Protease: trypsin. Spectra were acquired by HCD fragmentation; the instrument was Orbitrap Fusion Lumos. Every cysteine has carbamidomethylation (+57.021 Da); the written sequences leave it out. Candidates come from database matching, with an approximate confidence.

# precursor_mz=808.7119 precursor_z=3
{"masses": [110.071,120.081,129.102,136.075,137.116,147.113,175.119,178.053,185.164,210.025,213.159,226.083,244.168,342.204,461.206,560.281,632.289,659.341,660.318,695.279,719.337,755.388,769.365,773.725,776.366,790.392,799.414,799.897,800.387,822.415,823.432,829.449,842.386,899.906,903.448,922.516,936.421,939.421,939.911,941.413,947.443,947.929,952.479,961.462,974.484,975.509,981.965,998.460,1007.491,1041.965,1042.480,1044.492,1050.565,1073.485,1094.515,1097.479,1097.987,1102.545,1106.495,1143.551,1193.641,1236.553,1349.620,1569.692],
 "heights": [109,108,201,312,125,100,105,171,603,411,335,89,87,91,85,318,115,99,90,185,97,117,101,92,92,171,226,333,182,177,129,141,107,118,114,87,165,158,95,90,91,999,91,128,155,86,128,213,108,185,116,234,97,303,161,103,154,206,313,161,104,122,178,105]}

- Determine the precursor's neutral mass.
  Take the m/z, subtract 1.00728, multiply what remains by 3, and you get 2423.114 Da.

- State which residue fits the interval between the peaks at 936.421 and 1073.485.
  With a residue mass of 137.059, histidine (H) matches the gap of 137.064.

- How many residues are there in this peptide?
  20 residues in total.

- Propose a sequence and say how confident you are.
  VLESTPNNGYLYHQIGCCYK(+8)
Confidence: almost certain
Alternatives: n/a

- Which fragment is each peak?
  110.07 is imm. H, 136.08 is imm. Y, 137.12 is y(1)-H2O+, 185.16 is a(2)+, 213.16 is b(2)+, 342.20 is b(3)+, 461.21 is y(3)-NH3+, 695.28 is y(5)+, 799.90 is b(14)-H2O++, 800.39 is b(14)-NH3++, 842.39 is y(13)++, 936.42 is y(7)+, 939.42 is y(15)-NH3++, 947.93 is y(15)++, 998.46 is y(16)++, 1041.97 is y(17)++, 1073.49 is y(8)+, 1097.48 is y(18)-H2O++, 1097.99 is y(18)-NH3++, 1106.50 is y(18)++, 1236.55 is y(9)+, 1349.62 is y(10)+, 1569.69 is y(12)+

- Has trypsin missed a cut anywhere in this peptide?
  No, none.